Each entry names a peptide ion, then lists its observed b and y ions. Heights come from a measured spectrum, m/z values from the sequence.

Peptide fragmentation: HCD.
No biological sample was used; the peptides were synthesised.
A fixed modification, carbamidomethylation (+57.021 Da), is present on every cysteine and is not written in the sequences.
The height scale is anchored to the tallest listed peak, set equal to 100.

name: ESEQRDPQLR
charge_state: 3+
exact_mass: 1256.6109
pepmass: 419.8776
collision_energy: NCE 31
mz_array: [513.3143, 456.7541, 392.7249, 288.2030, 521.2755, 416.2616, 175.1190, 564.7914, 257.1608, 628.3413, 217.0819]
intensity_array: [100, 47, 38, 32, 26, 23, 21, 21, 17, 5, 4]
annotation: ["y4", "y7++", "y6++", "y2", "y8++", "y3", "y1", "y9++", "y4++", "y5", "b2"]

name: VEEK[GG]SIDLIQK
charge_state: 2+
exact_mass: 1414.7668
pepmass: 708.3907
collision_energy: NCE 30
mz_array: [816.4825, 229.1183, 275.1714, 616.3665, 501.3395, 147.1128, 594.3351, 388.2554, 729.4505, 1058.6205, 1187.6631, 600.2988, 529.8138, 358.1609, 658.8564, 1028.5259, 800.4149, 687.3308, 915.4418, 1141.6100, 1316.7056, 1269.6685, 635.3379]
intensity_array: [100, 67, 56, 41, 32, 29, 28, 27, 26, 25, 25, 21, 18, 14, 12, 12, 11, 9, 9, 8, 4, 3, 1]
annotation: ["y7", "b2", "y2", "y5", "y4", "y1", "y9++", "y3", "y6", "y8", "y9", "b4", "y8++", "b3", "y10++", "b8", "b6", "b5", "b7", "b9", "y10", "b10", "b10++"]

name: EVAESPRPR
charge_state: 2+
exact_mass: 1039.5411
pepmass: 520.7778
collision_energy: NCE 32
mz_array: [306.6824, 812.4373, 229.1183, 456.2565, 525.3256, 612.3576, 406.7223, 272.1717, 175.1190]
intensity_array: [100, 97, 71, 67, 54, 53, 38, 35, 31]
annotation: ["y5++", "y7", "b2", "y8++", "y4", "y5", "y7++", "y2", "y1"]

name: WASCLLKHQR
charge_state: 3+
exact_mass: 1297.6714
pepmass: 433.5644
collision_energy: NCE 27
mz_array: [556.8033, 521.2847, 440.2365, 568.3314, 477.7687, 681.4155, 303.1775, 175.1190, 397.7534, 794.4995, 220.6219, 258.1237, 284.6693, 341.2114, 954.5302]
intensity_array: [100, 47, 29, 22, 18, 12, 9, 8, 5, 5, 4, 3, 3, 2, 2]
annotation: ["y9++", "y8++", "y3", "y4", "y7++", "y5", "y2", "y1", "y6++", "y6", "y3++", "b2", "y4++", "y5++", "y7"]